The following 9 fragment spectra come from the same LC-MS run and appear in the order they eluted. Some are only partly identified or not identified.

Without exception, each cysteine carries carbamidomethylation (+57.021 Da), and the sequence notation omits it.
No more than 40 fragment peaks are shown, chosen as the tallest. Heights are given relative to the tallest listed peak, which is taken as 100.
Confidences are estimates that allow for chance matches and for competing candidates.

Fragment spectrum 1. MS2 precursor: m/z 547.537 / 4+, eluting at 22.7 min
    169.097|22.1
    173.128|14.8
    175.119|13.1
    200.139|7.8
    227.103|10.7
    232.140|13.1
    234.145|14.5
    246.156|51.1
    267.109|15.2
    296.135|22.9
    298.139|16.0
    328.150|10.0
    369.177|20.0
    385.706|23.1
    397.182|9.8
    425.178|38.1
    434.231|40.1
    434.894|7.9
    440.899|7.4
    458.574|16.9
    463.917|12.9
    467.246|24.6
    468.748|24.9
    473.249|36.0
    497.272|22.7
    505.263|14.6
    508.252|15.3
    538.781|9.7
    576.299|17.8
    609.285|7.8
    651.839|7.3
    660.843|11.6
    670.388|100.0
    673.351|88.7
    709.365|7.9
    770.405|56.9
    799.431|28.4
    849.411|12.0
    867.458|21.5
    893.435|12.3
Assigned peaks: -
Ranking: none found

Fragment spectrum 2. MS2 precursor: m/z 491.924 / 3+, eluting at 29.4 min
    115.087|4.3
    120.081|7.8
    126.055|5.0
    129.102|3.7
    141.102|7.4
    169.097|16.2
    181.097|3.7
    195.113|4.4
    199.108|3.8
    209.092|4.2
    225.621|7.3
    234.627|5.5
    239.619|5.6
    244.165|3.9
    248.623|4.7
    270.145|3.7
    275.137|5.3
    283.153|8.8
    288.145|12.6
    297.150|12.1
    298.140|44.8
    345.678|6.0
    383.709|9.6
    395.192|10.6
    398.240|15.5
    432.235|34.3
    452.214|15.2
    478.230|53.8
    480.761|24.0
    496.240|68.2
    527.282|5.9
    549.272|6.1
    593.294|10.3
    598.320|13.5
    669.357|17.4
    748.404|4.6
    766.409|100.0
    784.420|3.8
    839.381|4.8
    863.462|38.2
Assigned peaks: -
Ranking: unidentified

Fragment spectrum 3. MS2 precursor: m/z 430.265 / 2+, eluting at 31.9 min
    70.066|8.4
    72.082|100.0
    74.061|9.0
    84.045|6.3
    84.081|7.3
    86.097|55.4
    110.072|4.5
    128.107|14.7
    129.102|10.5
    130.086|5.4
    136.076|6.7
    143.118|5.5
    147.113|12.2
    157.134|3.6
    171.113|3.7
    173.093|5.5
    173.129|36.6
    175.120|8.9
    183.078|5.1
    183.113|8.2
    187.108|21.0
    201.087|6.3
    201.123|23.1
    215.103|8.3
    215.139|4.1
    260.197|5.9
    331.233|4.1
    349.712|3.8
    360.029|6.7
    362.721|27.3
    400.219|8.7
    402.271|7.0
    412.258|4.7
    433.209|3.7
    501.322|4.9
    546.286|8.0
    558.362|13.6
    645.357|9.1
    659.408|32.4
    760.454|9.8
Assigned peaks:
147.113 → y1
260.197 → y2
331.233 → y3
402.271 → y4
558.362 → y6
659.408 → y7
760.454 → y8
201.123 → b2
129.102 → y1-H2O
130.086 → y1-NH3
183.113 → b2-H2O
173.129 → a2
143.118 → internal VA-CO
171.113 → internal VA
72.082 → V immonium
74.061 → T immonium
84.081 → K-NH3 immonium
86.097 → L/I immonium
Ranking: {"VTTGVAAIK": 0.98}

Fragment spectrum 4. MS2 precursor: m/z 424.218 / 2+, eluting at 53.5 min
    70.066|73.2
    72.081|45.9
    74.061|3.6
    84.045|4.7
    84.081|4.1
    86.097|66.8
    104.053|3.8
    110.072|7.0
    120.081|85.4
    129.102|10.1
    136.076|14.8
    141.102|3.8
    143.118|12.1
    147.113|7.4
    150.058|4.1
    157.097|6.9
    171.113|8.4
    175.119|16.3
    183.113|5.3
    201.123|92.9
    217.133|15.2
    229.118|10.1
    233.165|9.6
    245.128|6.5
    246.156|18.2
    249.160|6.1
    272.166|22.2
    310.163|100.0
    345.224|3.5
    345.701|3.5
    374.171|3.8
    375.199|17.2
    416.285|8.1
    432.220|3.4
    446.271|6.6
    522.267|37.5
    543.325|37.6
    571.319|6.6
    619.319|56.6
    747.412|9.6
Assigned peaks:
175.119 → y1
246.156 → y2
375.199 → y3
522.267 → y4
619.319 → y5
310.163 → y5^2
229.118 → b2
201.123 → a2
217.133 → internal PF-CO
245.128 → internal PF
374.171 → internal PFE
70.066 → P immonium
84.045 → E-H2O immonium
86.097 → L/I immonium
120.081 → F immonium
Ranking: {"DLPFEAR": 0.85, "another sequence or form": 0.15}

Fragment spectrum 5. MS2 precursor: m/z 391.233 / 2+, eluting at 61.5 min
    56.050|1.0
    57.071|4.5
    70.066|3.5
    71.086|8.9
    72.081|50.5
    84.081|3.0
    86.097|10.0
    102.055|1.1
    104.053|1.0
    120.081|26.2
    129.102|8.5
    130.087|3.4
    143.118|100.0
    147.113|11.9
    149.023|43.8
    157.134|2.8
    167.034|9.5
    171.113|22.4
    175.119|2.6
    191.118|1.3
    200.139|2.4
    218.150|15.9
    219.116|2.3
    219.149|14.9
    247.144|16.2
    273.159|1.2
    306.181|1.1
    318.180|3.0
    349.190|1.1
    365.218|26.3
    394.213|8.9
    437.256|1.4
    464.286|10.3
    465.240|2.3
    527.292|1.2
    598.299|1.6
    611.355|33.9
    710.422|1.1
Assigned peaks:
147.113 → y1
218.150 → y2
365.218 → y3
464.286 → y4
611.355 → y5
306.181 → y5^2
710.422 → y6
171.113 → b2
318.180 → b3
129.102 → y1-H2O
130.087 → y1-NH3
200.139 → y2-H2O
143.118 → a2
219.149 → internal VF-CO
247.144 → internal VF
394.213 → internal FVF
72.081 → V immonium
84.081 → K-NH3 immonium
120.081 → F immonium
Ranking: {"AVFVFAK": 0.95}

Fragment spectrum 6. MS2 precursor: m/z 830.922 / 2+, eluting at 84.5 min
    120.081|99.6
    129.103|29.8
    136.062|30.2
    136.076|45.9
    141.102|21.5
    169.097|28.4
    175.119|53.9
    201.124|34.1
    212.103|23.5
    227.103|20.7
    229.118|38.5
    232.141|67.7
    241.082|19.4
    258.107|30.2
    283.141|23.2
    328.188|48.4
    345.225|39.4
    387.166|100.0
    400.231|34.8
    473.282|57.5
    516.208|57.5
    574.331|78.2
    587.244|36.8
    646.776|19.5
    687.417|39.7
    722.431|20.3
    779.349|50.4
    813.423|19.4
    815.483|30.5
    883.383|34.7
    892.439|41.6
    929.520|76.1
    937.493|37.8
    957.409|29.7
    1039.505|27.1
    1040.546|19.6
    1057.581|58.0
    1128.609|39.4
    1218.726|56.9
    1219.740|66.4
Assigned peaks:
175.119 → y1
232.141 → y2
345.225 → y3
473.282 → y5
574.331 → y6
687.417 → y7
815.483 → y8
929.520 → y9
1057.581 → y10
1128.609 → y11
1040.546 → y10-NH3
387.166 → b3-NH3
516.208 → b4-NH3
587.244 → b5-NH3
957.409 → b8-NH3
258.107 → internal QE
120.081 → F immonium
Ranking: {"QFQEAQNQLTGALGR": 0.99}

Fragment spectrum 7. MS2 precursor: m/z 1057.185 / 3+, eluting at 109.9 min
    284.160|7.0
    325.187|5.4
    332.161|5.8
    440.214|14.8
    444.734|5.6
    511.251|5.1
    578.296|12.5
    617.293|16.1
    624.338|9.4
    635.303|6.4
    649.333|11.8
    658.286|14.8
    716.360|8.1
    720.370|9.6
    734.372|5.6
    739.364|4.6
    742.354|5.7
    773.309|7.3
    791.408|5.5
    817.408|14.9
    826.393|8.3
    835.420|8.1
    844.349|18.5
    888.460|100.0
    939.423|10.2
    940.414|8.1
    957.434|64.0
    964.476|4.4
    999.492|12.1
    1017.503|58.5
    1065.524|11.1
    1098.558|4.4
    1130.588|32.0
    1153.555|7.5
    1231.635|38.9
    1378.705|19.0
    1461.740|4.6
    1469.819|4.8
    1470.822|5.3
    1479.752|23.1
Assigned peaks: -
Ranking: no confident match

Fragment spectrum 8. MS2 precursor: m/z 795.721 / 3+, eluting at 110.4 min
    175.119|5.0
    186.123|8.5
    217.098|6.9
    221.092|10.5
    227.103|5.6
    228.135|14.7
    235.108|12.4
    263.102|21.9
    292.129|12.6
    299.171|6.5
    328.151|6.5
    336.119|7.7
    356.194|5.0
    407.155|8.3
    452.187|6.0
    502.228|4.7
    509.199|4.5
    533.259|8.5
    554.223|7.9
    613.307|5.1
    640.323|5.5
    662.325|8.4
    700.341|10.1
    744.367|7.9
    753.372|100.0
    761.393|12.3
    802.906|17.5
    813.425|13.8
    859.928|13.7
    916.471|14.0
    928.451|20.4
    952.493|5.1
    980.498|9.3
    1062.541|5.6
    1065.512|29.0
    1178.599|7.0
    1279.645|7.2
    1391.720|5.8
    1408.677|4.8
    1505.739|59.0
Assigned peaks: -
Ranking: no reliable match

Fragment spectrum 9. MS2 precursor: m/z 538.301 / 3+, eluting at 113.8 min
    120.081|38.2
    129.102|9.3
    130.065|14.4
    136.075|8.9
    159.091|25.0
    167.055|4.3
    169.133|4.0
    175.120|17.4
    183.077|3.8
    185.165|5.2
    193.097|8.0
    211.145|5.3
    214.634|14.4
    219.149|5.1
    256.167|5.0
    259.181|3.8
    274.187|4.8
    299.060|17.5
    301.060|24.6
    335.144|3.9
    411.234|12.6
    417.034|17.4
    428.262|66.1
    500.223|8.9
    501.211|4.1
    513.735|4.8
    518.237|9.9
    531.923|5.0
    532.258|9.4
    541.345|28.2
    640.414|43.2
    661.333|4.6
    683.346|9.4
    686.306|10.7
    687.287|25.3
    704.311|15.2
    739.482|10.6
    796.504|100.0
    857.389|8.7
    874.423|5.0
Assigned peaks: -
Ranking: no reliable match

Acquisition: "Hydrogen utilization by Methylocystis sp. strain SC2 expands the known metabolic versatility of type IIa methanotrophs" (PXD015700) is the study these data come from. Organism(s): Methylocystis hydrogenophila. Sample details: strain: SC2; material: cells. Protease: trypsin. The instrument used was Q Exactive.